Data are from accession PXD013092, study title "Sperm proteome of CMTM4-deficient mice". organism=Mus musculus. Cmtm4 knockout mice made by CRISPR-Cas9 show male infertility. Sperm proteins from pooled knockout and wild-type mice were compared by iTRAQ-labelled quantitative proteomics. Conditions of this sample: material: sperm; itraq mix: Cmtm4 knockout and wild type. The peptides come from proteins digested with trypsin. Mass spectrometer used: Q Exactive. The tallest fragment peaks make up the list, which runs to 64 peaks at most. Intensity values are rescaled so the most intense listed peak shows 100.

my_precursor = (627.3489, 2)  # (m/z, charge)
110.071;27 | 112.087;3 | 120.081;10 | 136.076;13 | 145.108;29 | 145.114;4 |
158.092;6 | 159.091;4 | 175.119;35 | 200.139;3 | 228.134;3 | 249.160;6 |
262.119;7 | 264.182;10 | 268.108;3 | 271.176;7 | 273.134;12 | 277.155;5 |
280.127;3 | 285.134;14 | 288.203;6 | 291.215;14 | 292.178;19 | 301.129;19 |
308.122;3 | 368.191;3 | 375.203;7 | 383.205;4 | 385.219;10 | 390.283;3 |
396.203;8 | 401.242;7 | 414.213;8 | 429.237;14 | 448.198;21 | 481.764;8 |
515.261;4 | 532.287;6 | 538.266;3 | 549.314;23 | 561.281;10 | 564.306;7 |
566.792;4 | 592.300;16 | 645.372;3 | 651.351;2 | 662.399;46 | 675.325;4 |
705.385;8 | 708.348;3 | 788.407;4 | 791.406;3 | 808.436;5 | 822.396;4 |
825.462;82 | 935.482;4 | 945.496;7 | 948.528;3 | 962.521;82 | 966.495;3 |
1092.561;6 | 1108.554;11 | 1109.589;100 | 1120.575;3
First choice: [iTRAQ4plex]-FHYIFNLR
Assignment confidence: 99%
Alternative assignments: none
Elemental formula: C59[13C]3H88N15[15N]O12; Explained intensity: 71%; Backbone bonds with an ion: 6 of 7; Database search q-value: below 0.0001
Peak annotations: imm H = 110.071 | imm R-NH3 = 112.087 | imm F = 120.081 | imm Y = 136.076 | intact tag = 145.108 | y1-NH3 = 158.092 | y1 = 175.119 | internal NL-CO = 200.139 | internal NL = 228.134 | internal YI-CO = 249.160 | internal FN = 262.119 | a1 = 264.182 | y2-NH3 = 271.176 | internal HY-CO = 273.134 | internal YI = 277.155 | y2 = 288.203 | b1 = 292.178 | internal HY = 301.129 | internal IFN = 375.203 | y3-NH3 = 385.219 | a2 = 401.242 | internal HYI = 414.213 | b2 = 429.237 | y7²⁺ = 481.764 | y4-NH3 = 532.287 | internal YIFN = 538.266 | y4 = 549.314 | internal HYIF = 561.281 | a3 = 564.306 | b3 = 592.300 | y5-NH3 = 645.372 | y5 = 662.399 | b4 = 705.385 | y6-NH3 = 808.436 | y6 = 825.462 | y7-NH3 = 945.496 | y7 = 962.521 | b6 = 966.495